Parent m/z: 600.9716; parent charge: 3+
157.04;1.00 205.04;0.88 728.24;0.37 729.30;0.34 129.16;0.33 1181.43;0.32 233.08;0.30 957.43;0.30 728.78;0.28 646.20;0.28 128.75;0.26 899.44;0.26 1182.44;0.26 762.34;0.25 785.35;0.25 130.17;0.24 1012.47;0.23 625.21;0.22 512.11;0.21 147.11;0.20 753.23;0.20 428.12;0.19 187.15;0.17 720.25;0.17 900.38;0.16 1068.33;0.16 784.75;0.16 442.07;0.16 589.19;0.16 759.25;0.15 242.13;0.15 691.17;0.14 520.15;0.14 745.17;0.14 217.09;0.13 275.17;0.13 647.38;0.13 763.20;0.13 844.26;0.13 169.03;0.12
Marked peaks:
* 147.11 = y1 +K
* 275.17 = y2 +K
* 762.34 = y6
* 899.44 = y7 +H
* 1012.47 = y8 +L
* 728.24 = y12 2+
* 785.35 = y13 2+ +I
* 233.08 = b2 +TM
* 520.15 = b9 2+
* 129.16 = y1-H2O
* 205.04 = a2
* 763.20 = y6 M+1
* 900.38 = y7 M+1
Hits:
1. TMIGQEELHNMEIKK [99%]
Modified residues: none; Elemental formula: C76H129N21O25S2; Precursor mass error: +1.1 ppm; Backbone bonds with an ion: 7 of 14; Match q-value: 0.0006; Source protein: Ferritin and Dps (Tery_2787, Q110V6); Location: 127-141; Protein's organism: Trichodesmium erythraeum

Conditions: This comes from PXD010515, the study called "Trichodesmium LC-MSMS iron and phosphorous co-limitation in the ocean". The sample comes from Trichodesmium erythraeum IMS101. Recorded for this sample: strain: IMS101. The peptides result from digestion with trypsin. The mass spectrometer used for acquisition was Orbitrap Fusion. Fragments were measured at unit resolution, so match them within 0.5 m/z.